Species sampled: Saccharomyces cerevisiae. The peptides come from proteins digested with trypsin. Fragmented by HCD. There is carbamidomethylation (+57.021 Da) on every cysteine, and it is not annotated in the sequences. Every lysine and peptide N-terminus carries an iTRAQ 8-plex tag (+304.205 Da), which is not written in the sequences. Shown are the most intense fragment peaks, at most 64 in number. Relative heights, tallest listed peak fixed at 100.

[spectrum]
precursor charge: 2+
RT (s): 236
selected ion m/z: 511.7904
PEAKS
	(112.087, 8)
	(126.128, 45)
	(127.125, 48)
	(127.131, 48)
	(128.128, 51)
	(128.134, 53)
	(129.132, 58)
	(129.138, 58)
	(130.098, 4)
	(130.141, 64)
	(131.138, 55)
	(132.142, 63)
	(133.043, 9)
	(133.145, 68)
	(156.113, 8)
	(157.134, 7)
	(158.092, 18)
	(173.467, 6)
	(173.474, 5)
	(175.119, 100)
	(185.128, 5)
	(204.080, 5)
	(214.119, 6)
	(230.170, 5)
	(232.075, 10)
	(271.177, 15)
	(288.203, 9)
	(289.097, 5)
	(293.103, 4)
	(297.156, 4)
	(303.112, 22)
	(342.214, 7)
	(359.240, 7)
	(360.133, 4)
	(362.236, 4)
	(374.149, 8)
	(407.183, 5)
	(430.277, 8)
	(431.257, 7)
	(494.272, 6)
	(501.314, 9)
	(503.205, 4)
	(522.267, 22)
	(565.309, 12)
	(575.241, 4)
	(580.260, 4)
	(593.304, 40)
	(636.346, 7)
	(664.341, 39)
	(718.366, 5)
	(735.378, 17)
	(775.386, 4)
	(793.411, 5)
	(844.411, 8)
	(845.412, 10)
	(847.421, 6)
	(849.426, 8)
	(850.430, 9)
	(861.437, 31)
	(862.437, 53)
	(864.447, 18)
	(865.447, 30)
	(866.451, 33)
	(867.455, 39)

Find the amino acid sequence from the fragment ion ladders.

The precursor is at m/z 511.7904, its charge is 2+, and its neutral mass is 1021.566 Da.

y series, read from the C-terminus, starting from water plus a proton (19.018):
y1 175.119: +156.101 = R
y2 288.203: +113.084 = L/I
y3 359.240: +71.037 = A
y4 430.277: +71.037 = A
y5 501.314: +71.037 = A
From the final y ion to the whole peptide (MH+): 521.26 = a mass that would fit C(+57.02) + G, after taking off the terminal +304.21

Series: b; read from: N-terminus; start: a proton (1.007):
b1 362.236: +361.229 = G with the terminal +304.21
b2 522.267: +160.031 = C(+57.02)
b3 593.304: +71.037 = A
b4 664.341: +71.037 = A
b5 735.378: +71.037 = A
From the final b ion to the full peptide (MH+, water subtracted): 269.18 = a mass that would fit L/I + R

This spectrum was matched to GCAAALR, which has a computed mass of 1021.565 Da. The ladders do not distinguish L from I.

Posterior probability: 0.99
Assignments:
112.087,R-17 immonium
133.043,C(cam) immonium
158.092,y1-17
175.119,y1
214.119,internal AAA
271.177,y2-17
288.203,y2
303.112,internal CAA
342.214,y3-17
359.240,y3
362.236,b1
374.149,internal CAAA
430.277,y4
494.272,a2
501.314,y5
522.267,b2
565.309,a3
593.304,b3
636.346,a4
664.341,b4
735.378,b5